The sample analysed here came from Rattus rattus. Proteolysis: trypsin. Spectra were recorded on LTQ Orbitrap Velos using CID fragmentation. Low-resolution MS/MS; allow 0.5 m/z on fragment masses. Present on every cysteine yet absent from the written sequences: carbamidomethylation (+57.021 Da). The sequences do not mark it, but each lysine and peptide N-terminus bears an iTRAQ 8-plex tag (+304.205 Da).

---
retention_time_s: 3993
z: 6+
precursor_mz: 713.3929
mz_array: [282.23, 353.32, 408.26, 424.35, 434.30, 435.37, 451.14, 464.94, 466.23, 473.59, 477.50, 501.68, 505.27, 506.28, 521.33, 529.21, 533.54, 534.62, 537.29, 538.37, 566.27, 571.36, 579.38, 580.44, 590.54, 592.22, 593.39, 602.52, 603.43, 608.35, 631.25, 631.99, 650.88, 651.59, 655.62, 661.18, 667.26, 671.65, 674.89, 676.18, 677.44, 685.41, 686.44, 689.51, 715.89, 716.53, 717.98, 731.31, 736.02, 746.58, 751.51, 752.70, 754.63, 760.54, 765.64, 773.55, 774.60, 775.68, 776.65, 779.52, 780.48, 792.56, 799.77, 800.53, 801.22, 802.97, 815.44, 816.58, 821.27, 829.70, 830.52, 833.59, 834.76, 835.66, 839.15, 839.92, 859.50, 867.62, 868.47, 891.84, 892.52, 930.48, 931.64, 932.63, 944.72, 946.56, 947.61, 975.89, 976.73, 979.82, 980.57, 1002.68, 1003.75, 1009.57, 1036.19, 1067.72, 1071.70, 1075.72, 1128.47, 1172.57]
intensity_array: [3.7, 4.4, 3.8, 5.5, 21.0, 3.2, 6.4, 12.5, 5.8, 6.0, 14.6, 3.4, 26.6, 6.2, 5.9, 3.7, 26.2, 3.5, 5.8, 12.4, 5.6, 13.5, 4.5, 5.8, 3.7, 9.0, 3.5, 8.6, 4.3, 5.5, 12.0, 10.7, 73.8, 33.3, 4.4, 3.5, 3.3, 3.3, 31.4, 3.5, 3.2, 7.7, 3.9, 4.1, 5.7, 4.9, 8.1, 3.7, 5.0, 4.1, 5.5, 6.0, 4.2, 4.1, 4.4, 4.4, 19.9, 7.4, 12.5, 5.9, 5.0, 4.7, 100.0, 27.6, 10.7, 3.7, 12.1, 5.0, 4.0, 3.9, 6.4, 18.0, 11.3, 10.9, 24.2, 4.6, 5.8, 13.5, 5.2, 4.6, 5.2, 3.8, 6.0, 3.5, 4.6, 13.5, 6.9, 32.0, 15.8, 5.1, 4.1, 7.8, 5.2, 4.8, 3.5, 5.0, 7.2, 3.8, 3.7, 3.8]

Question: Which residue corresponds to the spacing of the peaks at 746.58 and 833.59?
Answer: gap=87.01; residue=serine (S); residue mass=87.03

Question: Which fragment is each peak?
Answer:
y5+: 571.36
y15++: 799.77
y19++: 975.89
y19+++: 650.88
y20+++ +A: 674.89
y26+++: 867.62
b1+ +E: 434.30
b2+ +A: 505.27
b3+ +P: 602.52
b4+ +S: 689.51
b5+ +G: 746.58
b6+ +S: 833.59
b7+ +L: 946.56
b8+ +E: 1075.72
b8++: 538.37
b11++ +EDD: 717.98
b12++ +L: 774.60
b13++ +E: 839.15
b6-H2O+: 815.44
b1+ isotope: 435.37
b2+ isotope: 506.28
b3+ isotope: 603.43
b6-H2O+ isotope: 816.58
b6+ isotope: 834.76
b7+ isotope: 947.61

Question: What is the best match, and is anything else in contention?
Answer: EAPSGSLEEDDLEPLALALAPALAPAPAPRPPQDLIGLR
Assignment confidence: almost certain, 99%

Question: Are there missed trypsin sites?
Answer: Missed sites: 0.